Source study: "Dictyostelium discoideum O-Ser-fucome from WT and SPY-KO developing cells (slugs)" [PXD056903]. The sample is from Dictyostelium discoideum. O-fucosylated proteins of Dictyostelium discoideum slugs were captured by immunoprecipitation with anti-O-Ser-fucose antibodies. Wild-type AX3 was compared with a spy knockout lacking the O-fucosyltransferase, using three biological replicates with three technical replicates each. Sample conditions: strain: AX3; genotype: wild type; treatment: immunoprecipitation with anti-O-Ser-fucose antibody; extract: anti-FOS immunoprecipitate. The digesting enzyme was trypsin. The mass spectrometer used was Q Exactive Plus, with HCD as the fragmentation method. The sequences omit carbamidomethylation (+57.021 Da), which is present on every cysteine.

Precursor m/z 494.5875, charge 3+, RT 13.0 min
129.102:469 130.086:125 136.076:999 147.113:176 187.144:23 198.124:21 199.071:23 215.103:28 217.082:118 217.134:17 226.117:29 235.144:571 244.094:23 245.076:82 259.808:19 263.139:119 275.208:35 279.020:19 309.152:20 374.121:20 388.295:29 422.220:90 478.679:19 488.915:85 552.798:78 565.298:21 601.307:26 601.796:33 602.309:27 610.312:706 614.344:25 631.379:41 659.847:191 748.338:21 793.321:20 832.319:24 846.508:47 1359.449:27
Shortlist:
- YVDEESKNEIKK (0.99)
Modified residues: none
Chemical formula: C64H104N16O24
Monoisotopic mass: 1480.7409 Da
Error: -0.2 ppm
Matched intensity: 90%
Protein: Small ribosomal subunit protein uS9 (rps16, Q54Q51)
Protein positions: 100-111
Observed mass: 1480.741 Da
Fragment ions: y(1)-H2O (129.10); y(1)-NH3 (130.09); Imm-Y (136.08); y(1) (147.11); internal ES-H2O (199.07); internal VD (215.10); internal ES (217.08); a(2) (235.14); internal NE (244.09); internal DE (245.08); b(2) (263.14); y(2) (275.21); internal DEE (374.12); y(3) (388.30); p-NH3^3+ (488.92); y(9)^2+ (552.80); y(10)-H2O^2+ (601.31); y(10)-NH3^2+ (601.80); y(10)^2+ (610.31); y(5) (631.38); y(11)^2+ (659.85); y(7) (846.51)